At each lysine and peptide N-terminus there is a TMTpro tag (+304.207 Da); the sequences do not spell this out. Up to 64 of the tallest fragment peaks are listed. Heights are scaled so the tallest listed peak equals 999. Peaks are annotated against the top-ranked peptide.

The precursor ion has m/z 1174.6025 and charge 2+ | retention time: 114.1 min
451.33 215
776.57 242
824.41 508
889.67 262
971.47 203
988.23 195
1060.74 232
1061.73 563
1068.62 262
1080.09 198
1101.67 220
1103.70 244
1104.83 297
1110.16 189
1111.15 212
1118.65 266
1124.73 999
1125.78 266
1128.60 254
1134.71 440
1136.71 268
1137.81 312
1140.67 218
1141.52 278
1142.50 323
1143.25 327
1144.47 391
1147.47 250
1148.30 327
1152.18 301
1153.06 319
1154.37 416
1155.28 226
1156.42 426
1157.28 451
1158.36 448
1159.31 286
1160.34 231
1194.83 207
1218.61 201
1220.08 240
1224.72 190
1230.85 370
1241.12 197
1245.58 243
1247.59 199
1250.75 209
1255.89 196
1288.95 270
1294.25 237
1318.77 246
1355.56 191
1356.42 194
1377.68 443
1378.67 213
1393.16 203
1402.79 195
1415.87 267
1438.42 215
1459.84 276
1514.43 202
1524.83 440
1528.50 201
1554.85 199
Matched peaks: {"y6": 824.41, "y7 +F": 971.47, "y8 +F": 1118.65, "y9 +E": 1247.59, "y10 +A": 1318.77, "b7": 1101.67, "b8 +E": 1230.85, "b9 +F": 1377.68, "b10 +F": 1524.83, "a5": 889.67, "b9 isotope": 1378.67}
Plausible peptides:
1. LQQENLAEFFPQNYFR (high)
PTMs: only the fixed ones | Formula: C103[13C]7H159N25[15N]2O30 | Calculated monoisotopic mass: 2347.1922 Da | Intensity explained: 18% | Bonds covered: 5 of 15 | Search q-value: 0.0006 | Protein: Telomere length regulation protein TEL2 homolog (TELO2, Q9Y4R8) | Position in protein: 171-186 | Species: Homo sapiens | Order not shown by the fragments: L1-L6, P11-R16

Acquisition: The sample comes from Homo sapiens. Conditions of this sample: strain: HEK293T; material: cultured cells; extract: AHA-labelled newly synthesized proteins, streptavidin enrichment. Proteolysis: trypsin. Mass spectrometer Orbitrap Fusion Lumos, fragmentation CID. Fragment m/z values are accurate only to about 0.5.